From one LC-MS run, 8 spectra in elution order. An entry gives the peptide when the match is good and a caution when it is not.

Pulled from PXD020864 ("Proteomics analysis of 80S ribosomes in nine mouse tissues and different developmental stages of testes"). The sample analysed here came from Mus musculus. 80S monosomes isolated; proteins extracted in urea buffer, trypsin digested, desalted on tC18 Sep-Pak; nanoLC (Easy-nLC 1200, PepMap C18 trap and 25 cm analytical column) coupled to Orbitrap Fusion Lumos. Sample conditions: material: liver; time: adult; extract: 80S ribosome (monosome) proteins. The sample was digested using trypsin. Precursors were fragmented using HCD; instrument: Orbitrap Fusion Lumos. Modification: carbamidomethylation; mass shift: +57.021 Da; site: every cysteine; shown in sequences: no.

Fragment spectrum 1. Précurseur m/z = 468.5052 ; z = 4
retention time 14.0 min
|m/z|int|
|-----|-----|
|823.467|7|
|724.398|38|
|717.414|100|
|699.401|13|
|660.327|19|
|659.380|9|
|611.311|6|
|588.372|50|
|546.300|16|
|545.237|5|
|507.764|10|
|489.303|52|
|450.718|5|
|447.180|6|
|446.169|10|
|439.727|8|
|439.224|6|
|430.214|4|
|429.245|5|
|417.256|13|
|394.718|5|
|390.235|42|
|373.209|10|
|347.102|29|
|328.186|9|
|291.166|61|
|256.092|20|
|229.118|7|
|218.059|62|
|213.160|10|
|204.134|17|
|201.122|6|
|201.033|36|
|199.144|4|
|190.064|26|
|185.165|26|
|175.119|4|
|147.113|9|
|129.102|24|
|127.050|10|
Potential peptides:
1. WKHHPSIQPTLEGGKR [very likely]
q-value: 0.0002; Source protein: Electron transfer flavoprotein-ubiquinone oxidoreductase, mitochondrial (Etfdh, Q921G7); Neutral mass: 1869.992 Da
Fragment annotation: 175.119 is y1 | 417.256 is y4 | 429.245 is y8^2 | 507.764 is b8^2 | 546.300 is y5 | 659.380 is y6
Likely also present: GCEVVVSGK, charge 2, m/z 467.74; its peaks: 147.113 is y1 | 204.134 is y2 | 218.059 is b2 | 291.166 is y3 | 347.102 is b3 | 390.235 is y4 | 446.169 is b4 | 489.303 is y5 | 545.237 is b5 | 588.372 is y6 | 717.414 is y7

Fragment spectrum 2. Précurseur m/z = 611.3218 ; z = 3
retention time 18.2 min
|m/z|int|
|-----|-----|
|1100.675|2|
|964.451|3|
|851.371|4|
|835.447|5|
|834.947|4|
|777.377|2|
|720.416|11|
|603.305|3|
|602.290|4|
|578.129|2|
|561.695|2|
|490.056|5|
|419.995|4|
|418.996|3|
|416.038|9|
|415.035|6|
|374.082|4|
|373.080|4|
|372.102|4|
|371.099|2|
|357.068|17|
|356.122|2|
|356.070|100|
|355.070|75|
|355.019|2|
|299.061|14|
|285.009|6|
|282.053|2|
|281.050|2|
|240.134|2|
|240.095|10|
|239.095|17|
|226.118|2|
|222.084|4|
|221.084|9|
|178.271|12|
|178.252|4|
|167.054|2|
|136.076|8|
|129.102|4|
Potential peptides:
1. YGGDPQNPHKLHIVTR [toss-up]
Neutral mass: 1830.944 Da
Fragment annotation: 136.076 is imm Y | 720.416 is y12^2 | 834.947 is y15^2 | 835.447 is y15^2 isotope | 1100.675 is y9

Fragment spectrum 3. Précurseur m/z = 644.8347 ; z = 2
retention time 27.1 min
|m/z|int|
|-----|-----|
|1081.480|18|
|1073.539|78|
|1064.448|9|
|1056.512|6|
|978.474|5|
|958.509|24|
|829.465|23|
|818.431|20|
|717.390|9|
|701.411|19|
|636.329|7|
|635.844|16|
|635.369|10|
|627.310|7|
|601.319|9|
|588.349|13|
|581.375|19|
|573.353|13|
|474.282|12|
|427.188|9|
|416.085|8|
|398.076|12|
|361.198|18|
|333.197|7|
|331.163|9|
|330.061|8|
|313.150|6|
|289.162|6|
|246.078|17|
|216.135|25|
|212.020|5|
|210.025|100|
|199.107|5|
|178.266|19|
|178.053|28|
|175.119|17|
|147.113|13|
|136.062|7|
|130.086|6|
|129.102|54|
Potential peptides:
1. SKDEQQVIWR [near certain]
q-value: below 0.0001; Source protein: Macrophage mannose receptor 1 (Mrc1, Q61830); Neutral mass: 1287.655 Da
Fragment annotation: 175.119 is y1 | 199.107 is b2-NH3 | 216.135 is b2 | 313.150 is b3-H2O | 331.163 is b3 | 361.198 is y2 | 474.282 is y3 | 573.353 is y4 | 601.319 is y9^2 | 636.329 is p-NH3^2 | 701.411 is y5 | 829.465 is y6 | 958.509 is y7 | 1056.512 is y8-NH3 | 1073.539 is y8

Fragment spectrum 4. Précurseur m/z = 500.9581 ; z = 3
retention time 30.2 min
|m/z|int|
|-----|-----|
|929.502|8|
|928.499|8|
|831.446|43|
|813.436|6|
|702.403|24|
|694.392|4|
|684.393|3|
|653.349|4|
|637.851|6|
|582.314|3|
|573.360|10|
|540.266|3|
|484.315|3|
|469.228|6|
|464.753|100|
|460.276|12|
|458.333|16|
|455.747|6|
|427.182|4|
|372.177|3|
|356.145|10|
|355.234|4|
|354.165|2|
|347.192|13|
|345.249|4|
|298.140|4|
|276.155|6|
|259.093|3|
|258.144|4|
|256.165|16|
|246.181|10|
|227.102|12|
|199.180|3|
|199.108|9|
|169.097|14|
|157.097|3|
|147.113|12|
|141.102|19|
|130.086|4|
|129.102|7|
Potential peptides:
1. ILDLIESGKKEGAK [toss-up]
Neutral mass: 1499.852 Da
Fragment annotation: 129.102 is y1-H2O | 130.086 is y1-NH3 | 147.113 is y1 | 199.180 is a2 | 258.144 is y3-NH3 | 637.851 is y12^2 | 694.392 is y13^2
Likely also present: APEEILAEK, charge 2, m/z 500.27; its peaks: 169.097 is b2 | 276.155 is y2 | 298.140 is b3 | 347.192 is y3 | 427.182 is b4 | 460.276 is y4 | 540.266 is b5 | 573.360 is y5 | 653.349 is b6 | 702.403 is y6 | 831.446 is y7 | 928.499 is y8

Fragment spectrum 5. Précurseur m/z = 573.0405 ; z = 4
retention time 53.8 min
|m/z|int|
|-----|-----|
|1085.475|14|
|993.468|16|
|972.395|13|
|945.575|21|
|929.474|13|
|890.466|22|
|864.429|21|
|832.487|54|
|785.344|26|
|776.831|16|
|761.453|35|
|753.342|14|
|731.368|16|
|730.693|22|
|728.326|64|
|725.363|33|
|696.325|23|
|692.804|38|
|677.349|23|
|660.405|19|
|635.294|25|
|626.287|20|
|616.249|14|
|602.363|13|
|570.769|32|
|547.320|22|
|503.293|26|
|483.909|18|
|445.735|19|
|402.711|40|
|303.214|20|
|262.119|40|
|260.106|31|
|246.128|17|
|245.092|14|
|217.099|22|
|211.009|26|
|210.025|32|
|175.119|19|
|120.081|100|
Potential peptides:
1. VCIDSEHSSDTLLATLNKTGK [very likely]
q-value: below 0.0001; Source protein: Copper transport protein ATOX1 (Atox1, O08997); Neutral mass: 2288.133 Da
Fragment annotation: 260.106 is b2 | 547.320 is y5 | 616.249 is b11^2 | 660.405 is y6 | 677.349 is y19^3 | 730.693 is y20^3 | 761.453 is y7 | 832.487 is y8 | 945.575 is y9
Likely also present: FNADEFEDM[Oxidation]VAEKR, charge 3, m/z 572.92; its peaks: 175.119 is y1 | 262.119 is b2 | 303.214 is y2 | 503.293 is y4 | 602.363 is y5 | 864.429 is y7 | 993.468 is y8

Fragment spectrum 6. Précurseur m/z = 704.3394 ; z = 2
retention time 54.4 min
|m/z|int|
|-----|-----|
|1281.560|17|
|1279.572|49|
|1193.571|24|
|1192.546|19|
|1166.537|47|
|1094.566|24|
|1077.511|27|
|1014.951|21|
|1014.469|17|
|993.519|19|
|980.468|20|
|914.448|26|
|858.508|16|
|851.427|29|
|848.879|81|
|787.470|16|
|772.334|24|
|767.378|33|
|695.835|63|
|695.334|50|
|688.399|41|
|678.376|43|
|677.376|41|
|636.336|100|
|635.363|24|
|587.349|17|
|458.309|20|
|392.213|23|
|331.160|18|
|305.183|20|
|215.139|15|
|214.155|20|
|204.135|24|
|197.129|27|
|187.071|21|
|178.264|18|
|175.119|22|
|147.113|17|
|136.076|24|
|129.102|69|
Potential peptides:
1. KSDYFMPFSTGK [very likely]
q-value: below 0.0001; Neutral mass: 1406.664 Da
Fragment annotation: 129.102 is y1-H2O | 136.076 is imm Y | 147.113 is y1 | 204.135 is y2 | 305.183 is y3 | 331.160 is b3 | 392.213 is y4 | 636.336 is y6 | 695.334 is p-H2O^2 | 695.835 is p-H2O^2 isotope | 767.378 is y7 | 772.334 is b6 | 914.448 is y8 | 1077.511 is y9 | 1192.546 is y10 | 1279.572 is y11

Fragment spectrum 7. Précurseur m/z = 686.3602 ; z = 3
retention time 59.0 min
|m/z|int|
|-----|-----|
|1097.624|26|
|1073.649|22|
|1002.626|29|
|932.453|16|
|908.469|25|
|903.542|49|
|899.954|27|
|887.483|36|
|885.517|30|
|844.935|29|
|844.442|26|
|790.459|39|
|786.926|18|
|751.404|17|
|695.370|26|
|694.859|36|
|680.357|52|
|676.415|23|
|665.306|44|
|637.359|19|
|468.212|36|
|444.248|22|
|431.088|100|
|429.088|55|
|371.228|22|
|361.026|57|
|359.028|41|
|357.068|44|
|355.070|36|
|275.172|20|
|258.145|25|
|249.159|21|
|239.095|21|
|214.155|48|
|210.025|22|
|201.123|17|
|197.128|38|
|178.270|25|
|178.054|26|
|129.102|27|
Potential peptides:
1. QIQDAIDMEKAQQALVQK [very likely]
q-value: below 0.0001; Source protein: ATP synthase peripheral stalk subunit b, mitochondrial (Atp5pb, Q9CQQ7); Neutral mass: 2056.059 Da
Fragment annotation: 129.102 is y1-H2O | 214.155 is a2 | 258.145 is y2-NH3 | 275.172 is y2 | 468.212 is b4-NH3 | 637.359 is y11^2 | 680.357 is p-H2O^3 | 694.859 is y12^2 | 751.404 is y13^2 | 786.926 is y14^2 | 844.442 is y15^2 | 885.517 is y8 | 899.954 is y16-NH3^2 | 908.469 is y16^2
Likely also present: VSLAVLNPYIKR, charge 2, m/z 686.92; its peaks: 371.228 is b4 | 676.415 is y5 | 790.459 is y6 | 903.542 is y7 | 1073.649 is y9

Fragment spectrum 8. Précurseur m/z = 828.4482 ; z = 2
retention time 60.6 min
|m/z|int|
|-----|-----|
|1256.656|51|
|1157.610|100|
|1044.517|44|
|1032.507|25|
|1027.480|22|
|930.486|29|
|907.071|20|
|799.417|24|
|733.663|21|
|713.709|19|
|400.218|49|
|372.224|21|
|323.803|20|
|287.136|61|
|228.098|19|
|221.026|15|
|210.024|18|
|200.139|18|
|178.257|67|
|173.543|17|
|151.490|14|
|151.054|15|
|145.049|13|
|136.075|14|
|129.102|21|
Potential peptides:
1. TANLVINNWNQQIK [very likely]
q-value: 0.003; Source protein: Nostrin (Nostrin, Q6WKZ7); Neutral mass: 1654.882 Da
Fragment annotation: 129.102 is y1-H2O | 287.136 is b3 | 372.224 is a4 | 400.218 is b4 | 799.417 is y6-NH3 | 930.486 is y7 | 1027.480 is y8-NH3 | 1044.517 is y8 | 1157.610 is y9 | 1256.656 is y10